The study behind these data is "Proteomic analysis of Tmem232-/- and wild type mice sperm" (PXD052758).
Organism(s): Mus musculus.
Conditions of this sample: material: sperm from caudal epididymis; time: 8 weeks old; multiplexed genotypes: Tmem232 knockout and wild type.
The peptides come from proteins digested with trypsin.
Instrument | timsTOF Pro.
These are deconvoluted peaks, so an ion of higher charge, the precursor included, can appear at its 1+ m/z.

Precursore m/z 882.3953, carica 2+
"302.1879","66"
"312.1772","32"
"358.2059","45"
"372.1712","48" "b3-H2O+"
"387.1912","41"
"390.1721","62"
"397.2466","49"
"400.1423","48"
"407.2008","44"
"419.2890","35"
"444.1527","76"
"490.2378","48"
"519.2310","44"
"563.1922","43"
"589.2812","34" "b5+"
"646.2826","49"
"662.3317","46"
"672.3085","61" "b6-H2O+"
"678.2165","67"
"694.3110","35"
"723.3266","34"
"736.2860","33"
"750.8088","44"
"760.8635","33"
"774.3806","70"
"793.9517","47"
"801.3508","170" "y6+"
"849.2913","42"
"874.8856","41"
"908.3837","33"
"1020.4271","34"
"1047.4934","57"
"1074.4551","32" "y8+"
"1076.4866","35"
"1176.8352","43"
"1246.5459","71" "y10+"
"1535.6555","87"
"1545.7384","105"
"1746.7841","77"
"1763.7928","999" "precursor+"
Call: TKC(cam)QATC(cam)LC(cam)EDKIH
Probability: 90%
Modifications: carbamidomethylation on C3, carbamidomethylation on C7 and carbamidomethylation on C9
Elemental formula: C70H118N22O25S3
Monoisotopic mass: 1762.7801 Da
Error: -2.3 ppm
Explained intensity: 46%
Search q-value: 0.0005
Protein match: Cysteine-rich secretory protein 2 (Crisp2, P16563)
Protein positions: 230-243
Organism: Mus musculus
Observed mass: 1762.776 Da
Residues the ladder does not order: T1-Q4, C7-L8, C9-H14